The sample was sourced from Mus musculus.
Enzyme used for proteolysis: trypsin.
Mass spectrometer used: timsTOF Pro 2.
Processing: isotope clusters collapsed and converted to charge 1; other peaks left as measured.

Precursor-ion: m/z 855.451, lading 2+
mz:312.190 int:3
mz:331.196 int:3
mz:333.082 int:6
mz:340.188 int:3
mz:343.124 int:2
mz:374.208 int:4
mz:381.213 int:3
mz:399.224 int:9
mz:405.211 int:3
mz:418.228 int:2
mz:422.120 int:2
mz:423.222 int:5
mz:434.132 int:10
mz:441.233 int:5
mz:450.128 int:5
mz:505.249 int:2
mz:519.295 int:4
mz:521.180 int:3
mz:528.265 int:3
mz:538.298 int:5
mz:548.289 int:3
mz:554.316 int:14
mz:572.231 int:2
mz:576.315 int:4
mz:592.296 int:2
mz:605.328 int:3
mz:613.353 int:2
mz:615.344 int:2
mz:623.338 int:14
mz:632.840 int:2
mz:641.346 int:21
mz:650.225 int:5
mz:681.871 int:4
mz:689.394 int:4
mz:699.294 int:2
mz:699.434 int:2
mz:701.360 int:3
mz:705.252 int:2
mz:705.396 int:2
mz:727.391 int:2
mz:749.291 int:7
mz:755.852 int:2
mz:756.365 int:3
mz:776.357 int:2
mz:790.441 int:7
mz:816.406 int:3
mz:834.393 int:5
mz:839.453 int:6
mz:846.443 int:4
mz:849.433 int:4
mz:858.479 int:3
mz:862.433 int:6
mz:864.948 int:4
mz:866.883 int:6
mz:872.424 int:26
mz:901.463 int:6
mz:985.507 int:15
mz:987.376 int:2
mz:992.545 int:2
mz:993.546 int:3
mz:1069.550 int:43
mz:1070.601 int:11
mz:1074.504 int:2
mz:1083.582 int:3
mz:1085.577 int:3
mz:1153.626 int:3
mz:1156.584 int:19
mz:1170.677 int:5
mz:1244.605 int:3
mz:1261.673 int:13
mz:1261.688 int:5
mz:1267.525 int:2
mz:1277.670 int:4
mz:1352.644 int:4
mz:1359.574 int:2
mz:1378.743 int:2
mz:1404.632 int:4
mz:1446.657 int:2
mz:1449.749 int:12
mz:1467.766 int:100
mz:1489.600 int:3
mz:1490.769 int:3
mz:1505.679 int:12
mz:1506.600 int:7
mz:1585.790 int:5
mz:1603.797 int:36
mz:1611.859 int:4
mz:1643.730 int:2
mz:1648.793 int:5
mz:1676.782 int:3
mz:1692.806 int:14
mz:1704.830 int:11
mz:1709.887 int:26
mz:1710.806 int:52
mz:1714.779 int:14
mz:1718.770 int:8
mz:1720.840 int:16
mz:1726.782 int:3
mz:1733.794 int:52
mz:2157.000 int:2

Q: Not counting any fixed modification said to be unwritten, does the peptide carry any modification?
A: The answer is no.

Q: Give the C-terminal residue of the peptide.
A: The residue is lysine (K).

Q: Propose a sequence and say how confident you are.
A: ELPTLSPAPDTGLSPSK
Reliability: confident, 99%

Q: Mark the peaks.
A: 1467.77 -> y15 | 1069.55 -> y11 | 1709.89 -> precursor | 641.35 -> b6 | 1156.58 -> y12 | 623.34 -> b6-H2O | 554.32 -> b5 | 1449.75 -> y15-H2O | 399.22 -> int(PTLS) | 901.46 -> y9 | 423.22 -> b4-H2O | 441.23 -> b4 | 846.44 -> precursor-H2O++ | 331.20 -> y3 | 340.19 -> b3 | 312.19 -> a3 | 418.23 -> y4 | 613.35 -> a6

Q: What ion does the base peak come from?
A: m/z 1467.766 is due to y15, that is, the last 15 residues (PTLSPAPDTGLSPSK), charge 1+.